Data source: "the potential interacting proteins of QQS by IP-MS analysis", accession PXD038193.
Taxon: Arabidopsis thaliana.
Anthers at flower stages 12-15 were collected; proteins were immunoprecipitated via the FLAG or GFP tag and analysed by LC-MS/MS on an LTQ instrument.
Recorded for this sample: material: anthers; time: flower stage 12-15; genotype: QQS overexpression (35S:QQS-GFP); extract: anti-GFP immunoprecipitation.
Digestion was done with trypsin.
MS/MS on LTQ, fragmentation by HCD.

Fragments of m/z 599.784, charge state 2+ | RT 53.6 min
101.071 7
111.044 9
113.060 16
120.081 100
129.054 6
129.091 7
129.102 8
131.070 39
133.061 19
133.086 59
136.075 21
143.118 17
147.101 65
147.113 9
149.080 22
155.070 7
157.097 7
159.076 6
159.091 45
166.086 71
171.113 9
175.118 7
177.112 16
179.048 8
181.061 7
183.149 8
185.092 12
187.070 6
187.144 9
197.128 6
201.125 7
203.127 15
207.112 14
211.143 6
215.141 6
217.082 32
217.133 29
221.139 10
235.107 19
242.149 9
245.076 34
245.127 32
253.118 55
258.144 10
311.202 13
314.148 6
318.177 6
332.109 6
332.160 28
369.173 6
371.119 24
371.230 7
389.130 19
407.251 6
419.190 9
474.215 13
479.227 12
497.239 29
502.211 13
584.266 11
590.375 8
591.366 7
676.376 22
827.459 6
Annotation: 166.086 y1 +F, 253.118 y2 +S, 497.239 y4 +PF, 584.266 y5 +S, 245.076 b2 +DE, 332.109 b3 +S, 389.130 b4 +G, 502.211 b5 +I, 235.107 y2-H2O, 479.227 y4-H2O, 371.119 b4-H2O, 217.082 a2, 474.215 a5, 258.144 int SGI, 314.148 int SPF-H2O, 332.160 int SPF, 371.230 int SGIL, 419.190 int SPFS, 120.081 imm(F)
Sequence: DESGILSPFSF - firm
Molecular formula: C55H79N11O19
Matched intensity: 43%
Bond coverage: 8 of 10
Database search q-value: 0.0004
Termini: one end was not made by the enzyme
Stretches of unproven order: D1-E2, P8-F9